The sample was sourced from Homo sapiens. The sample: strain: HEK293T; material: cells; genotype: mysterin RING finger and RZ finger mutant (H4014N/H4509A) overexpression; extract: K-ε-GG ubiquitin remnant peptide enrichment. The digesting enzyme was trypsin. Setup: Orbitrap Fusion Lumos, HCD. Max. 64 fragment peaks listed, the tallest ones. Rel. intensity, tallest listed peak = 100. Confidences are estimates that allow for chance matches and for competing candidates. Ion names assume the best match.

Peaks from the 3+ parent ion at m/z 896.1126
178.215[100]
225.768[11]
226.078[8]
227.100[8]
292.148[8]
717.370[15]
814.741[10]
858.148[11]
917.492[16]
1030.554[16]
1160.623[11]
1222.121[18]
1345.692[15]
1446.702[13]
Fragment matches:
y5	717.370
y7	917.492
y8	1030.554
y10	1345.692
y20³⁺	814.741
b2-H2O	227.100
Sequences that fit: {"[Acetyl]-TTPANAQNASK[GG]TWELSLYELHR": "60%", "none of these": "40%"}
Observed mass: 2685.316 Da